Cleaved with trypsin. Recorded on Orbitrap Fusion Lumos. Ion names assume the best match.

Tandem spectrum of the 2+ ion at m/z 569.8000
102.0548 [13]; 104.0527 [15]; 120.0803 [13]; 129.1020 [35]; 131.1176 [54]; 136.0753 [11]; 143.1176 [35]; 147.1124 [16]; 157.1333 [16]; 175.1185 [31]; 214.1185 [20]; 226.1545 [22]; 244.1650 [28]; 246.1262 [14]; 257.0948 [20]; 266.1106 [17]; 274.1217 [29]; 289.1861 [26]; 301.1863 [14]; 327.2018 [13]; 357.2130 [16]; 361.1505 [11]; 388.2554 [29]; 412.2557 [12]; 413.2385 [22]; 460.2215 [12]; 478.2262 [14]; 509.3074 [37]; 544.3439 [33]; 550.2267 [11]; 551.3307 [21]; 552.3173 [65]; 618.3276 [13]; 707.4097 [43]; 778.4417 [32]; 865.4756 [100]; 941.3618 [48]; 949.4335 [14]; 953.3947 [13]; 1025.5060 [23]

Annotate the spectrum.
| m/z | ion |
|---|---|
| 147.11 | y1 +K |
| 289.19 | y3 +AA |
| 388.26 | y4 +V |
| 244.17 | y5 2+ +V |
| 544.34 | y6 +G |
| 707.41 | y7 +Y |
| 778.44 | y8 +A |
| 865.48 | y9 +S |
| 1025.51 | y10 +C[Carbamidomethyl] |
| 274.12 | b2 +LC[Carbamidomethyl] |
| 361.15 | b3 +S |
| 129.10 | y1-H2O |
| 246.13 | a2 |
| 327.20 | internal GVVA |
| 136.08 | imm(Y) |

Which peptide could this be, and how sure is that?
LC[Carbamidomethyl]SAYGVVAAK
Conf.: 99%

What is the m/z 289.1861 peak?
m/z 289.1861 is identified as y3, representing the last 3 residues (AAK), charge 1+.

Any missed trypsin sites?
No missed cleavages.

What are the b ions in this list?
b2 and b3.

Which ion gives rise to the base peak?
The m/z 865.4756 peak is y9, meaning the last 9 residues (SAYGVVAAK), charge 1+.